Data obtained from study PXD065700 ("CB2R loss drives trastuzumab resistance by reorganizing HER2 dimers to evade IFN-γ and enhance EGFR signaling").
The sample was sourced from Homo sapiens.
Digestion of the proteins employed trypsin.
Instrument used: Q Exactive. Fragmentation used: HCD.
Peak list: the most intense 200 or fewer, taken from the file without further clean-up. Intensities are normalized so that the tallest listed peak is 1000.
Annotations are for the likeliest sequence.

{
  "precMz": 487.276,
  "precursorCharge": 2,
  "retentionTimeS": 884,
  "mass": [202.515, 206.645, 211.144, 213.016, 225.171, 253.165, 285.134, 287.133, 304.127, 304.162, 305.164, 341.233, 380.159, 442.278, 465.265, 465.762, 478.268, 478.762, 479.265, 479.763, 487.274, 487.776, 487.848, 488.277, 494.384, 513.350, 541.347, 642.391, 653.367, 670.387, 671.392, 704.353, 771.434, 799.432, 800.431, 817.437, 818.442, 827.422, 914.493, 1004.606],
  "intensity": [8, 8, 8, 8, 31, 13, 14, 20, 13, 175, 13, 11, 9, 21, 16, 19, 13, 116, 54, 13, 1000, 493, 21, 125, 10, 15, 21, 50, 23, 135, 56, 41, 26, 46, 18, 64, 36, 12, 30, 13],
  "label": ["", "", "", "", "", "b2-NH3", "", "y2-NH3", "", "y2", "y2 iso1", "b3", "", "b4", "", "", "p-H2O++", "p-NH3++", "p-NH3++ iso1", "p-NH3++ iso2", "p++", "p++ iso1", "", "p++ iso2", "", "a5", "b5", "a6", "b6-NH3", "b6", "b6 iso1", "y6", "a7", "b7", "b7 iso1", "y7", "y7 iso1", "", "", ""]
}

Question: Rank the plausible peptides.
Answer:
1. RLATVEER | 0.99

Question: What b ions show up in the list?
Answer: b3, b4, b5, b6 and b7.

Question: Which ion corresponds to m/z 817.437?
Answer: m/z 817.437 represents y7, namely the last 7 residues (LATVEER), charge 1+.

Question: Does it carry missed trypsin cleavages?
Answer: 1, C-terminal to R1.

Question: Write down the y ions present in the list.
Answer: y2, y6 and y7.